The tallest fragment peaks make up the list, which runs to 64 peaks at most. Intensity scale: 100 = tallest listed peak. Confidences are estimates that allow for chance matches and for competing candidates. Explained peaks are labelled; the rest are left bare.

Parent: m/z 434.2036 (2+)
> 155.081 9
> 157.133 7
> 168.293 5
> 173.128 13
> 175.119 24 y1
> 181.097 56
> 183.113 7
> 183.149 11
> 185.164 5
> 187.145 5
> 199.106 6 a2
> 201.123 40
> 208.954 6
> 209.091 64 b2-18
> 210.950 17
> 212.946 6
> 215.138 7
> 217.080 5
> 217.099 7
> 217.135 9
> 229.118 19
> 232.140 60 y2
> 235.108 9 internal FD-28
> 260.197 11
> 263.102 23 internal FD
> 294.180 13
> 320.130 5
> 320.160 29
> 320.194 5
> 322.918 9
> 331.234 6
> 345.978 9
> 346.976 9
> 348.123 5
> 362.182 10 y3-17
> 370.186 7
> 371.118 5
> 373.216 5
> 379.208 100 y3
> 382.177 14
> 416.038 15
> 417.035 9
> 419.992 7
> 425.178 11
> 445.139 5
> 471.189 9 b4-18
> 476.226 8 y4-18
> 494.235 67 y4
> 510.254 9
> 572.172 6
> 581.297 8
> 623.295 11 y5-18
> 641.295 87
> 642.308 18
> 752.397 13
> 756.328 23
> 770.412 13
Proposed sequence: EPFDFGR
Est. probability: 0.99
Modifications: none | Theoretical neutral mass: 866.3923 Da | Explained intensity: 40% | Bonds covered: 4 of 6 | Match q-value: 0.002 | Protein: ResB-like domain-containing protein (aq_2082, O67856) | Position in protein: 334-340 | Observed mass: 866.393 Da | Order not fixed by the main ion series: E1-F3

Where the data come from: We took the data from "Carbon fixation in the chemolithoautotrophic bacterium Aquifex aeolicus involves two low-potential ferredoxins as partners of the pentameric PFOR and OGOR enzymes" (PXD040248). The sample was obtained from Aquifex aeolicus. Sample conditions: strain: VF5; material: cells; medium: SME mineral medium with thiosulfate under H2/CO2; time: late exponential phase; extract: total protein extract (5% SDS), S-Trap digestion. The protein sample was treated with trypsin for digestion. Acquired on Q Exactive with HCD.